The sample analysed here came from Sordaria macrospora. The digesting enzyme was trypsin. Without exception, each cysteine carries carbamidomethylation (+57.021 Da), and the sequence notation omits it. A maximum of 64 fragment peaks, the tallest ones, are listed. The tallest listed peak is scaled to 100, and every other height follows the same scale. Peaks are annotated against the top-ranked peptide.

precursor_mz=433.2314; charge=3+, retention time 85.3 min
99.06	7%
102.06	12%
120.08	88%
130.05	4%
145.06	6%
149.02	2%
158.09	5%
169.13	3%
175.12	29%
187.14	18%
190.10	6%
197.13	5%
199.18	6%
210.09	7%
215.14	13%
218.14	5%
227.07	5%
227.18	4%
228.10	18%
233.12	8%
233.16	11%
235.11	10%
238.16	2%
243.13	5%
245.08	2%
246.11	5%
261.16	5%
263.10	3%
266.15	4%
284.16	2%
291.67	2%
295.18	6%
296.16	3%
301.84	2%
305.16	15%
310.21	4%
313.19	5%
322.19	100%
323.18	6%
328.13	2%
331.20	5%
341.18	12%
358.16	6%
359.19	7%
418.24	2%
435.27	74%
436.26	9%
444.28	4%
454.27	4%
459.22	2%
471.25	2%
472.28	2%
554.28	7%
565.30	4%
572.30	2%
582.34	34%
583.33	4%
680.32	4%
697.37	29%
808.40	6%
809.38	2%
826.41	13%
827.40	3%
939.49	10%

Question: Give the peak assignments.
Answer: y1 +R (175.12) | y2 +F (322.19) | y3 +I (435.27) | y3^2 (218.14) | y4 +F (582.34) | y4^2 (291.67) | y5 +D (697.37) | y6 +E (826.41) | y7 +L (939.49) | b2 +GS (145.06) | b3 +T (246.11) | b4 +L (359.19) | b5 +L (472.28) | y1-NH3 (158.09) | y2-NH3 (305.16) | y3-NH3 (418.24) | y6-H2O (808.40) | y6-NH3 (809.38) | b3-H2O (228.10) | b4-H2O (341.18) | b5-H2O (454.27) | a4 (331.20) | a5 (444.28) | int TL-CO (187.14) | int TL-H2O (197.13) | int LL-CO (199.18) | int TL (215.14) | int ED-H2O (227.07) | int LL (227.18) | int FI-CO (233.16) | int DF-CO (235.11) | int LE (243.13) | int ED (245.08) | int FI (261.16) | int DF (263.10) | int LED (358.16) | int LLED (471.25) | imm. E (102.06) | imm. F (120.08)

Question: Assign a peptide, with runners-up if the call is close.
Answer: GSTLLEDFIFR
Confidence: high
Lower-ranked matches: none close